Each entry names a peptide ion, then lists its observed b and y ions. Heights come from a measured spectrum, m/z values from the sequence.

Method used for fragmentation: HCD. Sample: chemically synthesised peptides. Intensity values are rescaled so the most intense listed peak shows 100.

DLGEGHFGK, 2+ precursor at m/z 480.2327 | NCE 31
(147.113,11.5) y(1)+ | (204.134,9.9) y(2)+ | (229.118,32.3) b(2)+
(244.634,0.1) y(4)++ | (286.140,8.9) b(3)+ | (337.666,1.7) y(6)++
(351.203,18.4) y(3)+ | (366.177,16.3) y(7)++ | (415.182,1.5) b(4)+
(422.719,8.4) y(8)++ | (488.262,6.5) y(4)+ | (545.283,23.4) y(5)+
(609.263,3.4) b(6)+ | (674.326,9.8) y(6)+ | (731.347,100.0) y(7)+
(756.331,1.1) b(7)+ | (813.353,1.4) b(8)+ | (844.431,0.1) y(8)+

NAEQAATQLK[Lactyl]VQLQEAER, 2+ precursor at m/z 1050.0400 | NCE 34
(175.119,100.0) y(1)+ | (186.087,12.7) b(2)+ | (873.442,26.0) y(7)+
(972.511,31.4) y(8)+ | (1172.627,20.8) y(9)+ | (1285.711,32.8) y(10)+
(1656.891,11.6) y(14)+

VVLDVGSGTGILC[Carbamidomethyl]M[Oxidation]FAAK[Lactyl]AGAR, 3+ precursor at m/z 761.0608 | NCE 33
(175.119,82.6) y(1)+ | (199.144,76.3) b(2)+ | (303.178,35.8) y(3)+
(312.228,14.7) b(3)+ | (374.215,53.7) y(4)+ | (427.255,49.6) b(4)+
(505.758,9.0) y(9)++ | (526.324,16.5) b(5)+ | (574.331,39.7) y(5)+
(645.368,90.3) y(6)+ | (716.405,100.0) y(7)+ | (863.473,79.3) y(8)+
(885.468,13.1) b(10)+ | (998.552,13.7) b(11)+ | (1010.509,43.3) y(9)+

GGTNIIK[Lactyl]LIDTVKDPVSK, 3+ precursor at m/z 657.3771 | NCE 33
(115.050,3.3) b(2)+ | (147.113,28.8) y(1)+ | (216.098,32.7) b(3)+
(234.145,45.9) y(2)+ | (330.141,14.6) b(4)+ | (430.266,100.0) y(4)+
(437.256,8.2) y(8)++ | (443.225,15.6) b(5)+ | (494.769,6.0) y(9)++
(545.293,18.7) y(5)+ | (551.311,12.8) y(10)++ | (607.853,18.6) y(11)++
(673.388,27.5) y(6)+ | (707.911,48.5) y(12)++ | (764.453,49.6) y(13)++
(772.456,12.2) y(7)+ | (820.995,6.4) y(14)++ | (873.504,24.1) y(8)+
(878.017,11.9) y(15)++ | (988.531,57.3) y(9)+ | (1101.615,56.3) y(10)+
(1214.699,38.5) y(11)+ | (1414.815,9.5) y(12)+

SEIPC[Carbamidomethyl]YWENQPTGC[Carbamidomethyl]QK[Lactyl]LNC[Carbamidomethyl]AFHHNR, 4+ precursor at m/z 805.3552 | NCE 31
(175.119,20.4) y(1)+ | (217.082,100.0) b(2)+ | (282.143,1.4) y(4)++
(289.162,13.5) y(2)+ | (330.166,19.7) b(3)+ | (390.186,5.0) y(9)+++
(391.196,1.3) y(6)++ | (426.221,23.4) y(3)+ | (427.219,5.2) b(4)+
(563.280,19.6) y(4)+ | (637.962,0.5) y(15)+++ | (710.348,7.9) y(5)+
(781.385,9.6) y(6)+ | (1001.446,2.2) y(23)+++ | (1020.468,0.8) y(16)++
(1077.489,4.1) y(17)++ | (1082.477,0.2) b(17)++

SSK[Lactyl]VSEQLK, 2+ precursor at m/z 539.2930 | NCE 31
(147.113,19.4) y(1)+ | (175.071,13.8) b(2)+ | (260.197,13.6) y(2)+
(302.669,2.3) y(5)++ | (375.187,30.1) b(3)+ | (388.255,9.3) y(3)+
(452.261,23.4) y(7)++ | (474.256,4.0) b(4)+ | (495.777,2.0) y(8)++
(517.298,6.9) y(4)+ | (561.288,1.1) b(5)+ | (604.330,100.0) y(5)+
(690.330,0.4) b(6)+ | (703.398,87.7) y(6)+ | (818.389,1.3) b(7)+
(903.515,31.7) y(7)+ | (990.547,0.5) y(8)+